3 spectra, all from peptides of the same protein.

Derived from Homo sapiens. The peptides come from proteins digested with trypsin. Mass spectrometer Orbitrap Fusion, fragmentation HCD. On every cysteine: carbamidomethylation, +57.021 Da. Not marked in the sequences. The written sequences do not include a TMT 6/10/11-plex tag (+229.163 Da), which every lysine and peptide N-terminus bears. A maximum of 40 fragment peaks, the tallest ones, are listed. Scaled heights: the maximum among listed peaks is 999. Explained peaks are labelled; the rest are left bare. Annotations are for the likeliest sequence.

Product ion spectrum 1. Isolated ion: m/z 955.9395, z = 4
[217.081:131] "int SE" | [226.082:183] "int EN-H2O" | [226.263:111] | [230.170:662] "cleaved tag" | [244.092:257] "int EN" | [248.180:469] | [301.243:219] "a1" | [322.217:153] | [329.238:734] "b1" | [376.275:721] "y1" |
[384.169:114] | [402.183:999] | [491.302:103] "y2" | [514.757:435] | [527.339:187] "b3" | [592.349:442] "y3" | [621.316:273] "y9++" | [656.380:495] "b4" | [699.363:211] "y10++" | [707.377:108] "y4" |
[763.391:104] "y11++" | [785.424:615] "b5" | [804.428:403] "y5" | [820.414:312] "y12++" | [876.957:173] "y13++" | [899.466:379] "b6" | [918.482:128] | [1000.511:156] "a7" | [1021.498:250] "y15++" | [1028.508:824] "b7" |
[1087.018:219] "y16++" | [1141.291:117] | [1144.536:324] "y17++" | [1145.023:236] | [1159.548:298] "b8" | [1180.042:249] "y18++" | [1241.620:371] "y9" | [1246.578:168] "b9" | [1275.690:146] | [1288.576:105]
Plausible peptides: {"VPTEENEMSSEADMECLNQRPPENPDTDK": 0.99}

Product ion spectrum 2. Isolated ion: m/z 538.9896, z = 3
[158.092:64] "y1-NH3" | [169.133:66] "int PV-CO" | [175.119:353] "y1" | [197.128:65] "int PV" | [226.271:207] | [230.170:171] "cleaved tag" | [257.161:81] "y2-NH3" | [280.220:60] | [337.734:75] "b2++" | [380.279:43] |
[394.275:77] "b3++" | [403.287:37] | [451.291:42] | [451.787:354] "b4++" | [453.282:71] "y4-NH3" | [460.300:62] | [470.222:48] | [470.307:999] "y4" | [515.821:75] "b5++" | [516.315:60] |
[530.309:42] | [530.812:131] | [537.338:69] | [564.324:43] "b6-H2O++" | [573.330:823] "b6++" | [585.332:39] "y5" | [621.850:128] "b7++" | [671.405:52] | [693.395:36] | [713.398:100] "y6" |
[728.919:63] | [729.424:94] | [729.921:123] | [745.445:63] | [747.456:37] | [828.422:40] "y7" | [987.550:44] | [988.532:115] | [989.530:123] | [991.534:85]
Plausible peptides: {"KSLDQDPVVR": 0.99}

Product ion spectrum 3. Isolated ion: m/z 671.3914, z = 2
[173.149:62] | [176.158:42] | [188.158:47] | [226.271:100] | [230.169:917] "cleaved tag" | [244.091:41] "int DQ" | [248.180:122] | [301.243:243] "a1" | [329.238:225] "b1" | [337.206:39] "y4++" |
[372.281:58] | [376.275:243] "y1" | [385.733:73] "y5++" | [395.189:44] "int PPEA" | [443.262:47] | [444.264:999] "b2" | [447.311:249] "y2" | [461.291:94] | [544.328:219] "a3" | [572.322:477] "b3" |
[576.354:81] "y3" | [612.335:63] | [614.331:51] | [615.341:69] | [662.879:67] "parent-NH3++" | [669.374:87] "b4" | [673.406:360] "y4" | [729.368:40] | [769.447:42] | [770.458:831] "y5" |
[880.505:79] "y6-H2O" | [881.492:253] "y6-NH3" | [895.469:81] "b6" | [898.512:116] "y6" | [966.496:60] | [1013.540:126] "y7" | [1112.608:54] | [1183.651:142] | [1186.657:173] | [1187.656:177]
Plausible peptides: {"VDQPPEAK": 0.99}

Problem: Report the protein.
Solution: Heat shock protein 105 kDa (HSPH1, Q92598).

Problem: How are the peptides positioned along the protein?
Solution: VPTEENEMSSEADMECLNQRPPENPDTDK (501-529), VDQPPEAK (578-585), KSLDQDPVVR (772-781).

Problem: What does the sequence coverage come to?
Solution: Coverage: 47 of 858 residues, 5%.